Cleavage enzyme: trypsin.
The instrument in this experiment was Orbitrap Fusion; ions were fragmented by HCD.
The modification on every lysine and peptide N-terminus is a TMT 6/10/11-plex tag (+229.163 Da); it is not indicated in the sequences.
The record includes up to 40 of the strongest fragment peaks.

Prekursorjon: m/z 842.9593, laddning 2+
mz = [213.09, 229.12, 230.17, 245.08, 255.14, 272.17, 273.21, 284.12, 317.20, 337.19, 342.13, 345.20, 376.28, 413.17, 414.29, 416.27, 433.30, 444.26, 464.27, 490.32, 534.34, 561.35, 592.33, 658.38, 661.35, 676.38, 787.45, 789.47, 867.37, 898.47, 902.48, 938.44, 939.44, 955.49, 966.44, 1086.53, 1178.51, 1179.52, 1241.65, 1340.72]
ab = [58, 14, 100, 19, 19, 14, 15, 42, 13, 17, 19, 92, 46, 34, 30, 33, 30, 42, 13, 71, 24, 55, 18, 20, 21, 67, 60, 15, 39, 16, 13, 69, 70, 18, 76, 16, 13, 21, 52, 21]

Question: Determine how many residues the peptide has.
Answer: It contains 13 residues.

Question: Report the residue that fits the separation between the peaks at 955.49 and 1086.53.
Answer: The residue matching the gap of 131.04 is methionine (M), residue mass 131.04.

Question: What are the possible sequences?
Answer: DVPLEDGMITLPR, high

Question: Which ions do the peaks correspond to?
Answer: {"272.17": "y2", "787.45": "y7", "902.48": "y8", "1241.65": "y11", "1340.72": "y12", "345.20": "b1", "444.26": "b2", "898.47": "b6", "955.49": "b7", "1086.53": "b8", "255.14": "y2-NH3", "317.20": "a1", "416.27": "a2", "230.17": "tag ion"}